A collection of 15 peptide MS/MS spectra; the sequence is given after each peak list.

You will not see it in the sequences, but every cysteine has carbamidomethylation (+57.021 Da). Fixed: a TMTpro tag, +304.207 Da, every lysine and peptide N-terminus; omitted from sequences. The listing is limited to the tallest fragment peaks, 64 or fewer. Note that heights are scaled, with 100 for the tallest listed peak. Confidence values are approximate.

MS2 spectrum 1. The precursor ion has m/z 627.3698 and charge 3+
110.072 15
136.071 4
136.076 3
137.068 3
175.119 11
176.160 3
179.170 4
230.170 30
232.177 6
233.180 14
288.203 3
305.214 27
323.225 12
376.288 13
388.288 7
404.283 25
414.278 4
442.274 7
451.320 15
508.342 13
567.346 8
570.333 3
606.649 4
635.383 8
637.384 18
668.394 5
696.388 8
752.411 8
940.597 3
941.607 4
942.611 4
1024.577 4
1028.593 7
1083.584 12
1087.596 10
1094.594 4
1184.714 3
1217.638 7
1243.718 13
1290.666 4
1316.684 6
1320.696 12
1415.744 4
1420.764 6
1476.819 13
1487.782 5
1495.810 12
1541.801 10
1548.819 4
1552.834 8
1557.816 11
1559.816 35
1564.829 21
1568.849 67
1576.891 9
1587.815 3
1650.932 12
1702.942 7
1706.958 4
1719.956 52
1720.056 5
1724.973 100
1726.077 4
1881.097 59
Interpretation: VYEKDEGK
Match probability: 0.99
Elemental formula: C66[13C]21H141N13[15N]6O25; Calculated mass: 1879.0873 Da; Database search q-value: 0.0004; Species: Python bivittatus; Order not fixed by the main ion series: none
Fragment assignments: 136.076 is imm Y | 305.214 is intact tag | 376.288 is a1+ | 404.283 is b1+ | 451.320 is y1+ | 508.342 is y2+ | 567.346 is b2+ | 637.384 is y3+ | 668.394 is a3+ | 696.388 is b3+ | 752.411 is y4+ | 1184.714 is y5+ | 1243.718 is b5+ | 1476.819 is y7+

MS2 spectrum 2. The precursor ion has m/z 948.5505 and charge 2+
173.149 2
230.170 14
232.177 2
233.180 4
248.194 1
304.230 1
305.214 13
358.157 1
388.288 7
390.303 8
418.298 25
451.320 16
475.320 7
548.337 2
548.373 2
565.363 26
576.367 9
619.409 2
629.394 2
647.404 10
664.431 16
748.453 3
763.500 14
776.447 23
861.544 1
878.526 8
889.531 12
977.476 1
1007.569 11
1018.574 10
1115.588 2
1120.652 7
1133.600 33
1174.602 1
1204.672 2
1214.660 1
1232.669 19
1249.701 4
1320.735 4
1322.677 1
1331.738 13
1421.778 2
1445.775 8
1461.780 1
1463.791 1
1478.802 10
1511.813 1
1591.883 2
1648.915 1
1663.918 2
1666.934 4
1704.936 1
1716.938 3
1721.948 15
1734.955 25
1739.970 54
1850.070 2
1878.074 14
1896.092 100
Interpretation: LGTAEIEDVVNK
Match probability: 0.99
Elemental formula: C71[13C]14H144N16[15N]4O27; Calculated mass: 1895.0861 Da; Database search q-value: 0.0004; Species: Python bivittatus; Order not fixed by the main ion series: none
Fragment assignments: 305.214 is intact tag | 390.303 is a1+ | 418.298 is b1+ | 451.320 is y1+ | 475.320 is b2+ | 548.337 is y2-NH3+ | 548.373 is a3+ | 565.363 is y2+ | 576.367 is b3+ | 619.409 is a4+ | 629.394 is b4-H2O+ | 647.404 is b4+ | 664.431 is y3+ | 748.453 is a5+ | 763.500 is y4+ | 776.447 is b5+ | 878.526 is y5+ | 889.531 is b6+ | 1007.569 is y6+ | 1018.574 is b7+ | 1115.588 is b8-H2O+ | 1120.652 is y7+ | 1133.600 is b8+ | 1204.672 is a9+ | 1214.660 is b9-H2O+ | 1232.669 is b9+ | 1249.701 is y8+ | 1320.735 is y9+ | 1331.738 is b10+ | 1421.778 is y10+ | 1445.775 is b11+ | 1461.780 is y11-NH3+ | 1478.802 is y11+ | 1896.092 is precursor+

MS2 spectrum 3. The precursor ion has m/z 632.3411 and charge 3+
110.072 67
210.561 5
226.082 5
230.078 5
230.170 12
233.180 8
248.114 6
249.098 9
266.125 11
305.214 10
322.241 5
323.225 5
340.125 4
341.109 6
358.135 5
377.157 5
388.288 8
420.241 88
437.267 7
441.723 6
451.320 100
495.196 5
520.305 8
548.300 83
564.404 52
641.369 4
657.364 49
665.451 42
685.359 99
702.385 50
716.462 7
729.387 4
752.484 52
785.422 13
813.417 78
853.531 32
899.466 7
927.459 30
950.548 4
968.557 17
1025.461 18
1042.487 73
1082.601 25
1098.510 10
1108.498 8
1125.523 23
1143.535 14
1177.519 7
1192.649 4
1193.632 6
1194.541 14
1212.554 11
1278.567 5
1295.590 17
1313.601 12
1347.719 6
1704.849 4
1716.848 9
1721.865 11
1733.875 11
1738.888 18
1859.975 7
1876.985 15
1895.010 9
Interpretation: DQHQNDTSTLK
Match probability: 0.99
Elemental formula: C67[13C]14H133N19[15N]4O28; Calculated mass: 1894.0041 Da; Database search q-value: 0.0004; Species: Python bivittatus; Order not fixed by the main ion series: none
Fragment assignments: 110.072 is imm H | 230.078 is internal ND | 266.125 is internal QH | 305.214 is intact tag | 358.135 is internal QND | 420.241 is b1+ | 451.320 is y1+ | 495.196 is internal HQND | 520.305 is a2+ | 548.300 is b2+ | 564.404 is y2+ | 657.364 is a3+ | 665.451 is y3+ | 685.359 is b3+ | 729.387 is y10-H2O++ | 752.484 is y4+ | 785.422 is a4+ | 813.417 is b4+ | 853.531 is y5+ | 899.466 is a5+ | 927.459 is b5+ | 950.548 is y6-H2O+ | 968.557 is y6+ | 1025.461 is b6-NH3+ | 1042.487 is b6+ | 1082.601 is y7+ | 1125.523 is b7-H2O+ | 1143.535 is b7+ | 1192.649 is y8-H2O+ | 1193.632 is y8-NH3+ | 1212.554 is b8-H2O+ | 1313.601 is b9-H2O+ | 1347.719 is y9+ | 1895.010 is precursor+

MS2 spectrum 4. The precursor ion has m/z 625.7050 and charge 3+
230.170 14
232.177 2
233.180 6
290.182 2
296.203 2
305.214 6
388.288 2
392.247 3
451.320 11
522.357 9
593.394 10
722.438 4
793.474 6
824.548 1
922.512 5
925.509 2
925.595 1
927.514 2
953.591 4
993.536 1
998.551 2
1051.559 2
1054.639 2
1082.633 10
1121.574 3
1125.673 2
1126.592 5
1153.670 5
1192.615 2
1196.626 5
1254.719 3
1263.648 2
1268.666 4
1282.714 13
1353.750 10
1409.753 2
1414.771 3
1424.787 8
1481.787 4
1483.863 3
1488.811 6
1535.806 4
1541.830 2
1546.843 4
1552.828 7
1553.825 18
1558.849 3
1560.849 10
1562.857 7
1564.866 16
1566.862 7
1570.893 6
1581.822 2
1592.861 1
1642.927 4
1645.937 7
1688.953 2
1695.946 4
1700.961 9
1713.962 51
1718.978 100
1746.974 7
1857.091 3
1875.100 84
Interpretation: SKEEAEAAK
Match probability: 0.99
Elemental formula: C63[13C]21H142N14[15N]6O26; Calculated mass: 1874.0931 Da; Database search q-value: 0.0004; Species: Python bivittatus; Order not fixed by the main ion series: none
Fragment assignments: 305.214 is intact tag | 392.247 is b1+ | 451.320 is y1+ | 522.357 is y2+ | 593.394 is y3+ | 722.438 is y4+ | 793.474 is y5+ | 824.548 is b2+ | 922.512 is y6+ | 925.595 is a3+ | 953.591 is b3+ | 1051.559 is y7+ | 1054.639 is a4+ | 1082.633 is b4+ | 1125.673 is a5+ | 1153.670 is b5+ | 1254.719 is a6+ | 1282.714 is b6+ | 1353.750 is b7+ | 1424.787 is b8+ | 1483.863 is y8+ | 1875.100 is precursor+

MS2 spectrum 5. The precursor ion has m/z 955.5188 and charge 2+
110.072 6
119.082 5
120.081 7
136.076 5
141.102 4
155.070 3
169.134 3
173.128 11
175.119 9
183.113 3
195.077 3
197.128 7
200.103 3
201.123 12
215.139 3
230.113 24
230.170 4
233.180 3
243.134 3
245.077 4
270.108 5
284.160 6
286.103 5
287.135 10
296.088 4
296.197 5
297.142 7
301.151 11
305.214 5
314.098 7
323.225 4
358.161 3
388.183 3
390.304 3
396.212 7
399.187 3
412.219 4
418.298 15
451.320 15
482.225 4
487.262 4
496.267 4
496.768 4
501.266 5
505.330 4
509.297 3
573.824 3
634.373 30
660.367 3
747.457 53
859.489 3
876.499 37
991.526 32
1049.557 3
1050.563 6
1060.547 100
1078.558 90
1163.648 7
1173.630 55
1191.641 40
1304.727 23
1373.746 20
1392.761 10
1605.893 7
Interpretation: LSEIEDSIISLTQAS
Match probability: 0.99
Elemental formula: C76[13C]7H141N17[15N]2O31; Calculated mass: 1909.0216 Da; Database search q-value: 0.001; Species: Python bivittatus; Order not fixed by the main ion series: S10-T12, Q13-S15
Fragment assignments: 173.128 is internal SI-CO | 183.113 is internal SI-H2O | 197.128 is internal LT-H2O | 200.103 is internal QA | 201.123 is internal SI | 215.139 is internal LT | 230.113 is internal TQ | 243.134 is internal EI | 245.077 is internal ED | 287.135 is y3-H2O+ | 301.151 is internal TQA | 305.214 is intact tag | 358.161 is internal IED | 388.183 is y4-H2O+ | 390.304 is a1+ | 418.298 is b1+ | 501.266 is y5-H2O+ | 505.330 is b2+ | 634.373 is b3+ | 747.457 is b4+ | 876.499 is b5+ | 991.526 is b6+ | 1050.563 is a7+ | 1060.547 is b7-H2O+ | 1078.558 is b7+ | 1163.648 is a8+ | 1173.630 is b8-H2O+ | 1191.641 is b8+ | 1304.727 is b9+ | 1373.746 is b10-H2O+ | 1605.893 is b12+

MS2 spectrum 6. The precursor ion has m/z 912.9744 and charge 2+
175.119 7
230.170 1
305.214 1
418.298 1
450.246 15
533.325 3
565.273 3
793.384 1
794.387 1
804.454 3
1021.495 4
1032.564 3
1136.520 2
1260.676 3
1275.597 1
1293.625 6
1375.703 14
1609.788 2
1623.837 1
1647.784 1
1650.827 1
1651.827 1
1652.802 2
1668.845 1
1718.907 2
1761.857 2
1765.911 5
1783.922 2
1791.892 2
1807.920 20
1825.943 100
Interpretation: LDRDVEVEDFQR
Match probability: 0.99
Elemental formula: C72[13C]7H126N20[15N]2O27; Calculated mass: 1823.9338 Da; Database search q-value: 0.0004; Species: Python bivittatus; Order not fixed by the main ion series: V5-E6, V7-E8, F10-Q11
Fragment assignments: 175.119 is y1+ | 305.214 is intact tag | 418.298 is b1+ | 450.246 is y3+ | 533.325 is b2+ | 565.273 is y4+ | 793.384 is y6+ | 804.454 is b4+ | 1021.495 is y8+ | 1032.564 is b6+ | 1136.520 is y9+ | 1260.676 is b8+ | 1275.597 is y10-NH3+ | 1375.703 is b9+ | 1650.827 is b11+ | 1651.827 is b11+ isotope

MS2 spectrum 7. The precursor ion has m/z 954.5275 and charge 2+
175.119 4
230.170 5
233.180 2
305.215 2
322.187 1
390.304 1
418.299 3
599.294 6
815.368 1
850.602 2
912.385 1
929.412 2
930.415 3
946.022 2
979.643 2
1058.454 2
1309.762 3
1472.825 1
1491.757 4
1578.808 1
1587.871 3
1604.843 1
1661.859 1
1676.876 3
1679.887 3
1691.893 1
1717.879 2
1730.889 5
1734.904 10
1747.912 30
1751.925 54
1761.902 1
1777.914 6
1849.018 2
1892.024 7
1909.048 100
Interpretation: LKENSEYNFR
Match probability: 0.90
Elemental formula: C73[13C]14H136N18[15N]4O25; Calculated mass: 1907.0398 Da; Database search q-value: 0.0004; Species: Python bivittatus; Order not fixed by the main ion series: S5-E6
Fragment assignments: 175.119 is y1+ | 305.215 is intact tag | 322.187 is y2+ | 390.304 is a1+ | 418.299 is b1+ | 599.294 is y4+ | 815.368 is y6+ | 850.602 is b2+ | 912.385 is y7-NH3+ | 929.412 is y7+ | 946.022 is precursor-NH3++ | 979.643 is b3+ | 1058.454 is y8+ | 1309.762 is b6+ | 1472.825 is b7+

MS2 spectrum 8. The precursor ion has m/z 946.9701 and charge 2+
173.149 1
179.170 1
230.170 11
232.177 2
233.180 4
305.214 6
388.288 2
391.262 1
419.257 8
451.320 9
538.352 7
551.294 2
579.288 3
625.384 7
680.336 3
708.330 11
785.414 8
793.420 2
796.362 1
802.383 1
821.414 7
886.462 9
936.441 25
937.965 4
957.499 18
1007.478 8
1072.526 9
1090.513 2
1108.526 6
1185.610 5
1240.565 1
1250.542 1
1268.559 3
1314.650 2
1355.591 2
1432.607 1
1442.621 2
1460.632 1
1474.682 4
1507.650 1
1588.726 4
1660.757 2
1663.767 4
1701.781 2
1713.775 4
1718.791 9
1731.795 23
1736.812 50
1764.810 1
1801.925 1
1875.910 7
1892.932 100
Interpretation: NCELDATCSSK
Match probability: 0.99
Elemental formula: C64[13C]14H131N17[15N]4O28S2; Calculated mass: 1891.9265 Da; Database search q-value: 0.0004; Species: Python bivittatus; Order not fixed by the main ion series: none
Fragment assignments: 305.214 is intact tag | 391.262 is a1+ | 419.257 is b1+ | 451.320 is y1+ | 538.352 is y2+ | 551.294 is a2+ | 579.288 is b2+ | 625.384 is y3+ | 680.336 is a3+ | 708.330 is b3+ | 785.414 is y4+ | 793.420 is a4+ | 821.414 is b4+ | 886.462 is y5+ | 936.441 is b5+ | 937.965 is precursor-H2O++ | 957.499 is y6+ | 1007.478 is b6+ | 1072.526 is y7+ | 1090.513 is b7-H2O+ | 1108.526 is b7+ | 1185.610 is y8+ | 1240.565 is a8+ | 1250.542 is b8-H2O+ | 1268.559 is b8+ | 1314.650 is y9+ | 1355.591 is b9+ | 1442.621 is b10+ | 1474.682 is y10+ | 1892.932 is precursor+

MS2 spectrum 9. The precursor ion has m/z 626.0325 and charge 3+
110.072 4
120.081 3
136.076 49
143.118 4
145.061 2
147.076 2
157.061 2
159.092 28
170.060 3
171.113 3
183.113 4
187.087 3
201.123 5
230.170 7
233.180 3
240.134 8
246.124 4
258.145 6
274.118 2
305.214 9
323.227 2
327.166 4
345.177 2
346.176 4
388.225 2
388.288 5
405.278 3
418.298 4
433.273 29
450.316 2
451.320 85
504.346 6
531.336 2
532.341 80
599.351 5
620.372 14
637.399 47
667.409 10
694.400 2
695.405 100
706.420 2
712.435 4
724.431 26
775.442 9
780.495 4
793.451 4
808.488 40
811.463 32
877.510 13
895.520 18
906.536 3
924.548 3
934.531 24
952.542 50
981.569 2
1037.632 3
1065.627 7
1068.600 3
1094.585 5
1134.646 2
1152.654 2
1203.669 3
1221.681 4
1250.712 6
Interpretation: QVYLSGLSSWK
Match probability: 0.99
Elemental formula: C75[13C]14H140N16[15N]4O23; Calculated mass: 1875.0751 Da; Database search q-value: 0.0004; Species: Python bivittatus; Order not fixed by the main ion series: none
Fragment assignments: 136.076 is imm Y | 143.118 is internal GL-CO | 145.061 is internal SG | 159.092 is imm W | 171.113 is internal GL | 183.113 is internal LS-H2O | 201.123 is internal LS | 240.134 is internal LSG-H2O | 246.124 is internal SW-CO | 258.145 is internal LSG | 274.118 is internal SW | 305.214 is intact tag | 345.177 is internal SGLS | 405.278 is a1+ | 433.273 is b1+ | 451.320 is y1+ | 504.346 is a2+ | 532.341 is b2+ | 620.372 is y2-NH3+ | 637.399 is y2+ | 667.409 is a3+ | 695.405 is b3+ | 706.420 is y3-H2O+ | 724.431 is y3+ | 780.495 is a4+ | 793.451 is y4-H2O+ | 808.488 is b4+ | 811.463 is y4+ | 877.510 is b5-H2O+ | 895.520 is b5+ | 906.536 is y5-H2O+ | 924.548 is y5+ | 934.531 is b6-H2O+ | 952.542 is b6+ | 981.569 is y6+ | 1037.632 is a7+ | 1065.627 is b7+ | 1068.600 is y7+ | 1134.646 is b8-H2O+ | 1152.654 is b8+ | 1221.681 is b9-H2O+

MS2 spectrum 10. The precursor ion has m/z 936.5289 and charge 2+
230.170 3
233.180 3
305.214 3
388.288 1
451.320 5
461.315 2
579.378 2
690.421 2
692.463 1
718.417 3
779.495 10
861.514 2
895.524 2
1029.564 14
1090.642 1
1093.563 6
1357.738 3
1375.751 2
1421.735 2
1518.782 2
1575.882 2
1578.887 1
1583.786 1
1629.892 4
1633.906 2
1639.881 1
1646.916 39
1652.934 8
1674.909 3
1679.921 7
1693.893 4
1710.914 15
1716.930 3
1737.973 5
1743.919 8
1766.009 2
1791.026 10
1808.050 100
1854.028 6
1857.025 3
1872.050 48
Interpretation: RQEM[Oxidation]LDSLQK
Match probability: 0.90
Elemental formula: C67[13C]14H140N18[15N]4O25S; Calculated mass: 1871.0432 Da; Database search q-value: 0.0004; Order not fixed by the main ion series: Q2-E3, M4-D6
Fragment assignments: 305.214 is intact tag | 451.320 is y1+ | 461.315 is b1+ | 579.378 is y2+ | 690.421 is a3+ | 692.463 is y3+ | 718.417 is b3+ | 779.495 is y4+ | 1029.564 is b6-CH4SO+ | 1090.642 is y7-CH4SO+ | 1093.563 is b6+ | 1357.738 is b9-CH4SO+ | 1421.735 is b9+ | 1872.050 is precursor+

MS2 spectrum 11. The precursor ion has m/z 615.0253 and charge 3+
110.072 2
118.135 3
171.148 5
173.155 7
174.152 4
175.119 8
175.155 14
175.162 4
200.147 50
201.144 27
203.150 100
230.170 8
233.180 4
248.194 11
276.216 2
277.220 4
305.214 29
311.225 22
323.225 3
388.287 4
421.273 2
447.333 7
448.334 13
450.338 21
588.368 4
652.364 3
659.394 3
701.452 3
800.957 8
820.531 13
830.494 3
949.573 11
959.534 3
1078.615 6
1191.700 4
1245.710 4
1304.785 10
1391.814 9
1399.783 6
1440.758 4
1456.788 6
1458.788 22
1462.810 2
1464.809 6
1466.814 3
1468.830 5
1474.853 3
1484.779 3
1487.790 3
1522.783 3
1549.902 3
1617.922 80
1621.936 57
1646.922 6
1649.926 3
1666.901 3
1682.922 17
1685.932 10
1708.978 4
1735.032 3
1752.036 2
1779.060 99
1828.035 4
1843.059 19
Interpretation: M[Oxidation]SLIEEGGVKR
Match probability: 0.90
Elemental formula: C67[13C]14H141N17[15N]4O24S; Calculated mass: 1842.0530 Da; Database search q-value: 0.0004; Species: Python bivittatus; Order not fixed by the main ion series: G7-K10
Fragment assignments: 175.119 is y1+ | 305.214 is intact tag | 588.368 is b3-CH4SO+ | 652.364 is b3+ | 701.452 is b4-CH4SO+ | 820.531 is y5+ | 830.494 is b5-CH4SO+ | 949.573 is y6+ | 959.534 is b6-CH4SO+ | 1078.615 is y7+ | 1191.700 is y8+ | 1304.785 is y9+ | 1391.814 is y10+ | 1843.059 is precursor+

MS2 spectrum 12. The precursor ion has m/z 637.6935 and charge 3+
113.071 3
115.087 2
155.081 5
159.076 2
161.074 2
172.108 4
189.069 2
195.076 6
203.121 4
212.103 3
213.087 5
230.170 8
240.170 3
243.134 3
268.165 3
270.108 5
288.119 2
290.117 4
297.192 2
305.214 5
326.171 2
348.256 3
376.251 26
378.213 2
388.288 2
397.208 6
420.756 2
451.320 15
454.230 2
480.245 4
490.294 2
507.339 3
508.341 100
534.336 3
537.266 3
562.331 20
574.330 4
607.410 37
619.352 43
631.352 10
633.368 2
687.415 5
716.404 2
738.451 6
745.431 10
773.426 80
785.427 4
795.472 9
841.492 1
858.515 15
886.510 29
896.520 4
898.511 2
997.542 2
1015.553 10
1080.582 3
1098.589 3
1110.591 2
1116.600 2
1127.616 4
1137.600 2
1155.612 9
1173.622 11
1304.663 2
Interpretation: AWGPGLETGMVGK
Match probability: 0.99
Elemental formula: C74[13C]14H141N17[15N]4O23S; Calculated mass: 1910.0581 Da; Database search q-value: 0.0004; Species: Python bivittatus; Order not fixed by the main ion series: none
Fragment assignments: 155.081 is internal GP | 159.076 is internal TG | 161.074 is internal GM-CO | 189.069 is internal GM | 212.103 is internal GPG | 243.134 is internal LE | 268.165 is internal PGL | 270.108 is internal ETG-H2O | 288.119 is internal ETG | 290.117 is internal TGM | 305.214 is intact tag | 348.256 is a1+ | 376.251 is b1+ | 397.208 is internal PGLE | 451.320 is y1+ | 508.341 is y2+ | 534.336 is a2+ | 562.331 is b2+ | 607.410 is y3+ | 619.352 is b3+ | 716.404 is b4+ | 738.451 is y4+ | 745.431 is a5+ | 773.426 is b5+ | 795.472 is y5+ | 858.515 is a6+ | 886.510 is b6+ | 896.520 is y6+ | 997.542 is b7-H2O+ | 1015.553 is b7+ | 1098.589 is b8-H2O+ | 1116.600 is b8+ | 1155.612 is b9-H2O+ | 1173.622 is b9+ | 1304.663 is b10+

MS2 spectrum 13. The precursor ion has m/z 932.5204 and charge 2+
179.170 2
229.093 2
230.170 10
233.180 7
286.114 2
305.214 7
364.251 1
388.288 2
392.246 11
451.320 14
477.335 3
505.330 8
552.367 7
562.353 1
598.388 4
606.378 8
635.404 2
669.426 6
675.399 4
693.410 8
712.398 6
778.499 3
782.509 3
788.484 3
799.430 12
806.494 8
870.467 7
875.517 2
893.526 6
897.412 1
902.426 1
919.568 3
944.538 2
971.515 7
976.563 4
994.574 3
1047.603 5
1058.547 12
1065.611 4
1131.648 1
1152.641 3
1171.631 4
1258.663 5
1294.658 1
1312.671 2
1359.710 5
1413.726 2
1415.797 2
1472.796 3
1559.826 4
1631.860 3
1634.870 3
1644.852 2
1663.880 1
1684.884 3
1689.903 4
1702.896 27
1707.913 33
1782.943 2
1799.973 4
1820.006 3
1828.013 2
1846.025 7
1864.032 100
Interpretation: SLTSLSTASCTK
Match probability: 0.99
Elemental formula: C66[13C]14H140N16[15N]4O27S; Calculated mass: 1863.0269 Da; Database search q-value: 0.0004; Species: Python bivittatus; Order not fixed by the main ion series: none
Fragment assignments: 305.214 is intact tag | 364.251 is a1+ | 392.246 is b1+ | 451.320 is y1+ | 477.335 is a2+ | 505.330 is b2+ | 552.367 is y2+ | 606.378 is b3+ | 675.399 is b4-H2O+ | 693.410 is b4+ | 712.398 is y3+ | 778.499 is a5+ | 788.484 is b5-H2O+ | 799.430 is y4+ | 806.494 is b5+ | 870.467 is y5+ | 875.517 is b6-H2O+ | 893.526 is b6+ | 971.515 is y6+ | 976.563 is b7-H2O+ | 994.574 is b7+ | 1047.603 is b8-H2O+ | 1058.547 is y7+ | 1065.611 is b8+ | 1152.641 is b9+ | 1171.631 is y8+ | 1258.663 is y9+ | 1294.658 is b10-H2O+ | 1312.671 is b10+ | 1359.710 is y10+ | 1413.726 is b11+ | 1472.796 is y11+ | 1864.032 is precursor+

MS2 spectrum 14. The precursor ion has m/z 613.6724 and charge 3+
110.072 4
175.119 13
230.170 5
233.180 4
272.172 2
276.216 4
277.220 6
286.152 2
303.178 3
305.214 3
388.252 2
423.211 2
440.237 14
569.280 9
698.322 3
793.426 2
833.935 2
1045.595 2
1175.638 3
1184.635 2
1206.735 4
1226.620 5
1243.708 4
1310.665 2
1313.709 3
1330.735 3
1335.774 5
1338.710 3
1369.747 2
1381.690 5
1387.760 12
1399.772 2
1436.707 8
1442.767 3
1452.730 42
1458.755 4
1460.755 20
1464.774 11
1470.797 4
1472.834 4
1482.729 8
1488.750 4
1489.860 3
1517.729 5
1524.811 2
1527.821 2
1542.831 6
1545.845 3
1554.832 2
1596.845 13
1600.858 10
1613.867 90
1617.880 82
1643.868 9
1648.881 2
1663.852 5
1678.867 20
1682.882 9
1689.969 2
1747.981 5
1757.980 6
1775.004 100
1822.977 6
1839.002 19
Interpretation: M[Oxidation]GSLKEEHQR
Match probability: 0.90
Elemental formula: C65[13C]14H133N19[15N]4O24S; Calculated mass: 1837.9966 Da; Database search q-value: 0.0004; Species: Python bivittatus; Order not fixed by the main ion series: L4-K5
Fragment assignments: 110.072 is imm H | 175.119 is y1+ | 286.152 is y2-NH3+ | 303.178 is y2+ | 305.214 is intact tag | 423.211 is y3-NH3+ | 440.237 is y3+ | 569.280 is y4+ | 698.322 is y5+ | 1206.735 is b6-CH4SO+ | 1243.708 is y7+ | 1313.709 is y8-NH3+ | 1330.735 is y8+ | 1335.774 is b7-CH4SO+ | 1369.747 is y9-H2O+ | 1387.760 is y9+ | 1399.772 is b7+ | 1472.834 is b8-CH4SO+ | 1839.002 is precursor+

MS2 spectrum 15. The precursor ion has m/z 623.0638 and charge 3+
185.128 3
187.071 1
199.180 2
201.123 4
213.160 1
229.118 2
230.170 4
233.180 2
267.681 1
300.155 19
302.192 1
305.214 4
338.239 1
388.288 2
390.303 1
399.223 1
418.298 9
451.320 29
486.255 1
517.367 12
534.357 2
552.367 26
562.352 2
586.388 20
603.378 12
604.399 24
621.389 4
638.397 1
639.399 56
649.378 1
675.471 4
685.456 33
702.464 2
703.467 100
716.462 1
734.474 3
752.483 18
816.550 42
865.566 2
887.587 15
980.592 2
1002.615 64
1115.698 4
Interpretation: LVSVIADLLSTK
Match probability: 0.99
Elemental formula: C73[13C]14H153N15[15N]4O24; Calculated mass: 1866.1687 Da; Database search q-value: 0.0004; Species: Python bivittatus; Order not fixed by the main ion series: none
Fragment assignments: 185.128 is internal IA | 187.071 is internal AD | 201.123 is internal LS | 213.160 is internal VI | 229.118 is internal DL | 267.681 is y2-H2O++ | 300.155 is internal IAD | 305.214 is intact tag | 390.303 is a1+ | 399.223 is internal VIAD | 418.298 is b1+ | 451.320 is y1+ | 517.367 is b2+ | 534.357 is y2-H2O+ | 552.367 is y2+ | 586.388 is b3-H2O+ | 604.399 is b3+ | 621.389 is y3-H2O+ | 639.399 is y3+ | 675.471 is a4+ | 685.456 is b4-H2O+ | 703.467 is b4+ | 734.474 is y4-H2O+ | 752.483 is y4+ | 816.550 is b5+ | 865.566 is y5+ | 887.587 is b6+ | 980.592 is y6+ | 1002.615 is b7+ | 1115.698 is b8+

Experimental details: The sample was taken from Python bivittatus. Peptides were generated by digestion with trypsin. Instrument: Q Exactive HF-X. Where isotope peaks gave a fragment's charge, it was converted to its singly charged m/z.